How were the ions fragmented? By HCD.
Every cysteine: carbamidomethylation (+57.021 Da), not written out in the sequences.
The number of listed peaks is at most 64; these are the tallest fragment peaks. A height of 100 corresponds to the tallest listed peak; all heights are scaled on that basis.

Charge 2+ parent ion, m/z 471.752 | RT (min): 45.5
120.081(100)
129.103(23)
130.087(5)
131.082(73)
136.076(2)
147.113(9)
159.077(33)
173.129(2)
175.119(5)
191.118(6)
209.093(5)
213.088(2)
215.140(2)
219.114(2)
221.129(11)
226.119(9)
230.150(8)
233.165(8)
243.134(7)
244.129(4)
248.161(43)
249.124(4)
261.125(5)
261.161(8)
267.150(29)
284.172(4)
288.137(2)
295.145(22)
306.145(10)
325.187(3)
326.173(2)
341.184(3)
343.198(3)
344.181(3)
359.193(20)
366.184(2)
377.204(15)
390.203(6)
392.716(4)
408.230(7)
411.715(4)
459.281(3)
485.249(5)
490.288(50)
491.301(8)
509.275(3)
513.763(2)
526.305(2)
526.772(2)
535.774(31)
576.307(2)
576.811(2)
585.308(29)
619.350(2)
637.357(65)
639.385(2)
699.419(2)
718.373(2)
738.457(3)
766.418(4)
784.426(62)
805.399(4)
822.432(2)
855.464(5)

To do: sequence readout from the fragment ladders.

In neutral form, the 2+ precursor at m/z 471.752 has a mass of 941.489 Da.

Series: y; read from: C-terminus; start: water plus a proton (19.018):
y1 147.113: +128.095 = K
y2 248.161: +101.048 = T
y3 377.204: +129.043 = E
y4 490.288: +113.084 = L/I
y5 637.357: +147.069 = F
y6 784.426: +147.069 = F
y7 855.464: +71.038 = A
From the last y ion up to MH+: 87.03 = S

b series read N-terminus first; origin at a proton (1.007):
b2 159.077: +158.070 = perhaps A + S, or G + T (order unknown)
b3 306.145: +147.068 = F

With a calculated mass of 941.486 Da, SAFFLETK is the matched peptide. Note that the steps do not separate L from I.

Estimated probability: 99%
Peaks accounted for: 120.081 = immonium F; 129.103 = y(1)-H2O; 130.087 = y(1)-NH3; 131.082 = a(2); 147.113 = y(1); 159.077 = b(2); 191.118 = AF-CO internal; 215.140 = LE-CO internal; 219.114 = AF internal; 230.150 = y(2)-H2O; 233.165 = FL-CO internal; 243.134 = LE internal; 248.161 = y(2); 261.161 = FL internal; 267.150 = FF-CO internal; 288.137 = b(3)-H2O; 295.145 = FF internal; 306.145 = b(3); 326.173 = LET-H2O internal; 344.181 = LET internal; 359.193 = y(3)-H2O; 366.184 = AFF internal; 377.204 = y(3); 390.203 = FLE internal; 392.716 = y(6)++; 408.230 = FFL internal; 490.288 = y(4); 619.350 = y(5)-H2O; 637.357 = y(5); 766.418 = y(6)-H2O; 784.426 = y(6); 855.464 = y(7)